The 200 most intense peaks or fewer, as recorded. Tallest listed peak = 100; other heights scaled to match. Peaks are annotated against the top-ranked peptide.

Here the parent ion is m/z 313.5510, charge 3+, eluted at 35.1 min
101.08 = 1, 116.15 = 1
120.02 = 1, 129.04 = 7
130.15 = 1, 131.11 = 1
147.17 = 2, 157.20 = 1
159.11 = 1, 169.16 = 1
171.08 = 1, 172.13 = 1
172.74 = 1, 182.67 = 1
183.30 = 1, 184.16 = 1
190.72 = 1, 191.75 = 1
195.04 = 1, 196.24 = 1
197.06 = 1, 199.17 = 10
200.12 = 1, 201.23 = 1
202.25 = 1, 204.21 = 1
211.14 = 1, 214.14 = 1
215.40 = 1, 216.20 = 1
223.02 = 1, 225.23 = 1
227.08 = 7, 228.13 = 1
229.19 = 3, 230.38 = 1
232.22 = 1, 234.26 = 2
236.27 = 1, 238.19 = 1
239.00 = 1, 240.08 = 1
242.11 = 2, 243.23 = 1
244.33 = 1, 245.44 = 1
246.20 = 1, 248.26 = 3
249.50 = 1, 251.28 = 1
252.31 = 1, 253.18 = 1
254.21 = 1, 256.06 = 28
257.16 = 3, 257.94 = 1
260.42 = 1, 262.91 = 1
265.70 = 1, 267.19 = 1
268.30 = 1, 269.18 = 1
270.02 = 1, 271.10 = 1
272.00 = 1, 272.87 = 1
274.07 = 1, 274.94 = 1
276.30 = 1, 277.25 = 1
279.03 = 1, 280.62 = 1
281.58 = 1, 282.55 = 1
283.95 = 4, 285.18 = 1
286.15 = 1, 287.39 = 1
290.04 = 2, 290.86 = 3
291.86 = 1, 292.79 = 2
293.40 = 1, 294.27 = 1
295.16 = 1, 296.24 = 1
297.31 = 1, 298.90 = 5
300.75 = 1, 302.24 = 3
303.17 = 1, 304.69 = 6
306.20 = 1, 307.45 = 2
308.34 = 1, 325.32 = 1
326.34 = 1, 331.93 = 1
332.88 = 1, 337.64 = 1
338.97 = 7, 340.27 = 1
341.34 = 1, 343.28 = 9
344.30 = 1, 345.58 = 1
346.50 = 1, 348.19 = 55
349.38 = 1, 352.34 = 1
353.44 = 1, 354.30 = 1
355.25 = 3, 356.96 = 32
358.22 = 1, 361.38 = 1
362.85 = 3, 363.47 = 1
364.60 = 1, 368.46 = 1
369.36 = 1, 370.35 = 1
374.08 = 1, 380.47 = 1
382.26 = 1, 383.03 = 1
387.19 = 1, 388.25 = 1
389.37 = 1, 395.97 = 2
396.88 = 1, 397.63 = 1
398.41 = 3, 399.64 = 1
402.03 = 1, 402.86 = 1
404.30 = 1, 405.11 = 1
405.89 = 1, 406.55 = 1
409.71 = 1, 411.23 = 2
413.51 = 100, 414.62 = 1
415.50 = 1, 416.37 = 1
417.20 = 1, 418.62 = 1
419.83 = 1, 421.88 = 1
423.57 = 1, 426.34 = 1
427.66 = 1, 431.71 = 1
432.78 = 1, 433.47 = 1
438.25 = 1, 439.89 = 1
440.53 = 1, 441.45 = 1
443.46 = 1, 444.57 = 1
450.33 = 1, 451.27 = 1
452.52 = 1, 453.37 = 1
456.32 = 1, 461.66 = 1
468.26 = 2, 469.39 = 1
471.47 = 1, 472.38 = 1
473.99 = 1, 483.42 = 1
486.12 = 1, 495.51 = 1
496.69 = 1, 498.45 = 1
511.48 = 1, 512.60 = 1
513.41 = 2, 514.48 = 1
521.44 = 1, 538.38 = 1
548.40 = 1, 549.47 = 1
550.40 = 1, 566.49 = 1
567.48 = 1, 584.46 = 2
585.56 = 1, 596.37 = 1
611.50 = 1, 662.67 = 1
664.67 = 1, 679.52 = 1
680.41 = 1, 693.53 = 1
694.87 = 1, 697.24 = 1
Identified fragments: 343.28 (y3), 584.46 (y5), 292.79 (y5^2), 356.96 (y6^2), 413.51 (y7^2), 355.25 (b3), 298.90 (b5^2), 129.04 (y1-H2O), 229.19 (y2-NH3), 199.17 (a2), 585.56 (y5 isotope)
Proposed peptides:
1. LLQLKPVK: secure
Precursor error: -1.3 ppm | Bond coverage: 4 of 7 | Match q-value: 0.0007 | From protein: Tail fiber domain-containing protein (GAN91_03070, A0A1G1U954) | Protein positions: 129-136 | Residues the ladder does not order: L4-K5, P6-K8

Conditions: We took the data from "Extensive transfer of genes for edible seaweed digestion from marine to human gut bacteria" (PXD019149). Sample origin: Bacteroides thetaiotaomicron. Proteins were digested with trypsin. Acquired on LTQ Orbitrap Classic with CID. The fragment scans are low resolution (about ±0.5 m/z).